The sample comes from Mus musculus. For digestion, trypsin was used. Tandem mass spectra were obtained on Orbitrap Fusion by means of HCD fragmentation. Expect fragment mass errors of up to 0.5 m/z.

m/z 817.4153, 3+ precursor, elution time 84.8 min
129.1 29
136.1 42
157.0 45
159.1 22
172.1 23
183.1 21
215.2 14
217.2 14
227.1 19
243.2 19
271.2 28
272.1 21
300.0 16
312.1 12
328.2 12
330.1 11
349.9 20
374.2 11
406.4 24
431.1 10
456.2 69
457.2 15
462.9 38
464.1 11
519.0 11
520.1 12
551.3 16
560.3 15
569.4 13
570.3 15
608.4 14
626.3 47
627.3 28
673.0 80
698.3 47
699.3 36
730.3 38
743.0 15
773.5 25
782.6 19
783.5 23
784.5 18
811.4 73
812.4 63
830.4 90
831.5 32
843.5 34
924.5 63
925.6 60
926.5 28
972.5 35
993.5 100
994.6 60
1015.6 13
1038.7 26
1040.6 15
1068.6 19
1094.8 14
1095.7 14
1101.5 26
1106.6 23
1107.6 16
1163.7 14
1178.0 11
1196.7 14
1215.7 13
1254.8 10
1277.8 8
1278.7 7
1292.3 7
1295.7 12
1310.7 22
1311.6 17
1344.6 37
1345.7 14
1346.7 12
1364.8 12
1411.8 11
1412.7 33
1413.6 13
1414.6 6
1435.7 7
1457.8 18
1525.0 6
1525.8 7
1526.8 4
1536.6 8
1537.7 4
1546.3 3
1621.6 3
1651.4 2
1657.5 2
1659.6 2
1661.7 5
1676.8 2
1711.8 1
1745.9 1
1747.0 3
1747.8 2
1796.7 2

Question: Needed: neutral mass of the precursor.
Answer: The m/z less the proton mass (1.00728), all multiplied by 3, is 2449.224 Da.

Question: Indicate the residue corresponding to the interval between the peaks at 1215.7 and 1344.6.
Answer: The gap amounts to 128.9; the matching residue is glutamate (E) at residue mass 129.0.

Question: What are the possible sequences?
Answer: TREPFVLEENEIYGFGLPSPR (prob. 99%)

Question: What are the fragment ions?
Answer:
456.2  y4
569.4  y5 +L
626.3  y6 +G
773.5  y7 +F
830.4  y8 +G
993.5  y9 +Y
1106.6  y10 +I
730.3  b6
843.5  b7 +L
972.5  b8 +E
1101.5  b9 +E
1215.7  b10 +N
1344.6  b11 +E
673.0  b11^2
1457.8  b12 +I
157.0  y1-H2O
551.3  y5-H2O or b9^2
608.4  b10^2 or y6-H2O
136.1  immonium Y
457.2  y4 iso1
831.5  y8 iso1
994.6  y9 iso1
1107.6  y10 iso1
1345.7  b11 iso1

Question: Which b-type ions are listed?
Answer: b6, b7, b8, b9, b10, b11 and b12.

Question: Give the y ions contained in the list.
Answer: y4, y5, y6, y7, y8, y9 and y10.

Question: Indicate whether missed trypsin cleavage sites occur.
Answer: The sequence shows 1: after R2.

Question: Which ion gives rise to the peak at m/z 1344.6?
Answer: The ion b11 gives the peak at m/z 1344.6; it corresponds to the first 11 residues (TREPFVLEENE), charge 1+.